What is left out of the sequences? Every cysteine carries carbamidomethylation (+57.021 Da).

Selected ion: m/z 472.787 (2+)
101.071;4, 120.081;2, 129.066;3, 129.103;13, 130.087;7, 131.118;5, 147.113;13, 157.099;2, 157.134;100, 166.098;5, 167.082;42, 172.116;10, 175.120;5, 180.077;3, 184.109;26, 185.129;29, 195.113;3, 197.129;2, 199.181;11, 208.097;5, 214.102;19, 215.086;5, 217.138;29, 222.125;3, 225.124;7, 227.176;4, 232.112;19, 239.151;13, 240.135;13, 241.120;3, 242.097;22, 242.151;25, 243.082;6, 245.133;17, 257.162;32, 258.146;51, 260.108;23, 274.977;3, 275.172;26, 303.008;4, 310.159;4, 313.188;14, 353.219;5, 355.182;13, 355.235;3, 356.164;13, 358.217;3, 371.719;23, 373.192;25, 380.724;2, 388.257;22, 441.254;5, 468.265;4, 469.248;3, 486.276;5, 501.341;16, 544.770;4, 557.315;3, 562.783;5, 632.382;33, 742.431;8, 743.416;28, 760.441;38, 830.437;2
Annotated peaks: 101.071 = Imm-Q | 129.103 = y1-H2O+ | 130.087 = y1-NH3+ | 147.113 = y1+ | 157.134 = a2+ | 185.129 = b2+ | 199.181 = int LI-CO | 217.138 = int ML-CO | 227.176 = int LI | 232.112 = int QM-CO | 242.151 = int LQ | 245.133 = int ML | 257.162 = y2-H2O+ | 258.146 = y2-NH3+ | 260.108 = int QM | 275.172 = y2+ | 313.188 = b3+ | 355.235 = int LIQ | 358.217 = int MLI | 373.192 = int LQM | 380.724 = y6++ | 388.257 = y3+ | 486.276 = int LQML | 501.341 = y4+ | 557.315 = b5+ | 632.382 = y5+ | 743.416 = y6-NH3+ | 760.441 = y6+
Possible identities: {"ALQMLIQK": "99%"}
Modified residues: none; Theoretical neutral mass: 943.5525 Da; Matched intensity: 66%; Cleavages seen: 6 of 7; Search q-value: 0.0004; Neutral mass: 943.559 Da

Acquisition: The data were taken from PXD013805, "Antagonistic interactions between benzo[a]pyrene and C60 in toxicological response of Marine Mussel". Species: Mytilus galloprovincialis. Digestive gland homogenised in RIPA buffer; 100 µg protein digested by FASP with trypsin, STAGE-tip cleanup; nano RSLC separation, positive ESI on Orbitrap Velos Pro, data-dependent top-10 CID, label-free. Sample details: material: digestive gland. The enzyme used for digestion was trypsin. Measured on LTQ Orbitrap Velos.